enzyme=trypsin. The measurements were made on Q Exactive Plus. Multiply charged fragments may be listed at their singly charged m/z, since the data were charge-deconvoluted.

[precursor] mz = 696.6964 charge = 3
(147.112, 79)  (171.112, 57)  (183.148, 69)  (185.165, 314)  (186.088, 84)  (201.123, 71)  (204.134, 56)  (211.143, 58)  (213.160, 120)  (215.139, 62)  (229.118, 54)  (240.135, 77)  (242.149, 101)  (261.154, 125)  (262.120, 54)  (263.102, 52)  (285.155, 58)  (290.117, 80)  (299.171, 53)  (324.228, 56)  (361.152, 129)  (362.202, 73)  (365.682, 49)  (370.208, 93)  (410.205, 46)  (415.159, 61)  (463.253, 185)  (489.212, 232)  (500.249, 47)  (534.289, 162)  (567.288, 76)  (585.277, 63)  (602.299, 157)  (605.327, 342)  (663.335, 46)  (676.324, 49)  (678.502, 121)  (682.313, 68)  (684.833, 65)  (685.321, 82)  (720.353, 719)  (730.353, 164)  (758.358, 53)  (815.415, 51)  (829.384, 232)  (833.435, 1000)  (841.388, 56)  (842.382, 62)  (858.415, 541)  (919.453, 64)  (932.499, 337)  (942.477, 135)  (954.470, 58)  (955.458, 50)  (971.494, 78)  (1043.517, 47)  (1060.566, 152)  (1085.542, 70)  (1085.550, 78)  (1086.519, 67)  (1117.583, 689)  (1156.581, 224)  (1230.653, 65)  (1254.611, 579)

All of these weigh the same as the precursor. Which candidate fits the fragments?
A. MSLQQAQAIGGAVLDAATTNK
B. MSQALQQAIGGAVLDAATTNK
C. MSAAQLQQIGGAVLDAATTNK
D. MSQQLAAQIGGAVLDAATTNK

C: MSAAQLQQIGGAVLDAATTNK. b and y ions with a match: 16 for A, 16 for B, 21 for C and 17 for D.

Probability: 99%
Assignments: y1 = 147.11 | y2 = 261.15 | y3 = 362.20 | y4 = 463.25 | y5 = 534.29 | y6 = 605.33 | y7 = 720.35 | y8 = 833.44 | y9 = 932.50 | y11 = 1060.57 | y12 = 1117.58 | y13 = 1230.65 | b3 = 290.12 | b4 = 361.15 | b5 = 489.21 | b6 = 602.30 | b7 = 730.35 | b8 = 858.42 | b9 = 971.49 | b11 = 1085.54 | b12 = 1156.58 | y8-H2O = 815.42 | y11-NH3 = 1043.52 | b6-NH3 = 585.28 | b8-NH3 = 841.39 | b9-NH3 = 954.47 | a3 = 262.12 | int(IG) = 171.11 | int(VL-CO) = 185.17 | int(GGA) = 186.09 | int(LD-CO) = 201.12 | int(VL) = 213.16 | int(LD) = 229.12 | int(QL) = 242.15 | int(GGAV) = 285.16 | int(QIG) = 299.17 | int(QLQ) = 370.21